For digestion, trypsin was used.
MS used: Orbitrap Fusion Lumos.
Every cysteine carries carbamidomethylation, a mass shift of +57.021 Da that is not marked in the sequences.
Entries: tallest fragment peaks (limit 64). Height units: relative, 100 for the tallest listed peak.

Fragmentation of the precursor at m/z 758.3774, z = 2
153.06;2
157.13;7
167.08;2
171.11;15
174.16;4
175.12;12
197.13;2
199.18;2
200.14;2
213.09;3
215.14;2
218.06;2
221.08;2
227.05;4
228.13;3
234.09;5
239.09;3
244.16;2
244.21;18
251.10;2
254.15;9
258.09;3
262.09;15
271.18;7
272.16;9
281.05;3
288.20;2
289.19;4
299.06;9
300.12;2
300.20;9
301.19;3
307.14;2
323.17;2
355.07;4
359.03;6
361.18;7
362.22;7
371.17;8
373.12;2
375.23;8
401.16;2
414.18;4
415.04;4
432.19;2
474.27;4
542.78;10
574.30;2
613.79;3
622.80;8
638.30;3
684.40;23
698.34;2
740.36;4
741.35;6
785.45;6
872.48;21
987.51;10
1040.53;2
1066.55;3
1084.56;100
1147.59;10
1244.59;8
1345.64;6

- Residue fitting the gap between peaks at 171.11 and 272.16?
  It works out to 101.05, which fits threonine (T) (residue mass 101.05).

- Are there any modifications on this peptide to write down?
  Nope.

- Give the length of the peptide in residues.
  Peptide length = 14 residues.

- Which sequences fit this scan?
  GITCPDSTPLLGER
Confidence: almost certain, 99%

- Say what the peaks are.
  - y10, 1084.56
- y6, 684.40
- y8, 872.48
- internal TC, 262.09
- b2, 171.11
- y1, 175.12
- y10++, 542.78
- y9, 987.51
- b3-H2O, 254.15
- b3, 272.16
- y11, 1244.59
- y11++, 622.80
- y3, 361.18
- y7, 785.45
- y12, 1345.64
- internal TC-CO, 234.09
- b4-H2O, 414.18
- y4, 474.27
- internal PD, 213.09
- y11-H2O++, 613.79
- y10-H2O, 1066.55
- internal CP, 258.09
- internal CPD, 373.12
- a3, 244.16
- b4, 432.19
- internal IT, 215.14
- internal IT-H2O, 197.13
- internal PDS, 300.12
- internal PDST, 401.16

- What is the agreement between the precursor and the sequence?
  Against the calculated m/z of 758.3772, the error is +0.2 ppm.